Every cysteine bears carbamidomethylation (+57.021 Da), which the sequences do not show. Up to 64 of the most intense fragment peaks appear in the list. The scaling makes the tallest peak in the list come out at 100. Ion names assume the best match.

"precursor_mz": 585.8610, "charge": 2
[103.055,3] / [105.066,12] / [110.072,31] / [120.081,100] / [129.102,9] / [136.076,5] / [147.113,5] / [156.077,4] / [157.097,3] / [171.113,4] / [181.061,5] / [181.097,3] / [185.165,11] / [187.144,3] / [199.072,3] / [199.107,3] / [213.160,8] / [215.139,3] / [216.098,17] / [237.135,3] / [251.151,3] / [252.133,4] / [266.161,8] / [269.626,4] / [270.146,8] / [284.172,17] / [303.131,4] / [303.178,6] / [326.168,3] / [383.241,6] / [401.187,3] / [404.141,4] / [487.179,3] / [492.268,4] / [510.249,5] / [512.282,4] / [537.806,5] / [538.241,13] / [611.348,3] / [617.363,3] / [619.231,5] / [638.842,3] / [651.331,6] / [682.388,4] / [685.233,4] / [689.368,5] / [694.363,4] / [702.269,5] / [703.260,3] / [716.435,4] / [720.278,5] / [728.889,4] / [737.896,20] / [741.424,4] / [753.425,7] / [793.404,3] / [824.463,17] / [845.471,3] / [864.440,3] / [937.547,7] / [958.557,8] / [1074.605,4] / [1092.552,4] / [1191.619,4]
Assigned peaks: 147.113 = y1+ +K | 617.363 = y6+ | 716.435 = y7+ +V | 845.471 = y8+ +E | 958.557 = y9+ +L | 213.160 = b2+ +IV | 129.102 = y1-H2O+ | 185.165 = a2+
First choice: IVLEVALQSAK, probability 90%
Monoisotopic mass: 1169.7020 Da
Precursor mass error: +4.7 ppm
Explained intensity: 11%
Protein: Golgin subfamily A member 3 (Golga3, P55937)
Protein's organism: Mus musculus
Observed mass: 1169.707 Da
Probably mixed in: SQSSNDTFPTAMHIAAAVEVHK, 4+, precursor 586.04. Ions: 216.098 = b2+ | 284.172 = y2+ | 303.131 = b3+ | 383.241 = y3+ | 512.282 = y4+ | 611.348 = y5+ | 619.231 = b6+ | 682.388 = y6+ | 720.278 = b7+ | 753.425 = y7+ | 824.463 = y8+ | 937.547 = y9+ | 1074.605 = y10+

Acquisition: Organism(s): Mus musculus. Conditions of this sample: genotype: wild type; health: healthy. Enzyme: trypsin. Spectra were recorded on Q Exactive HF-X using HCD fragmentation.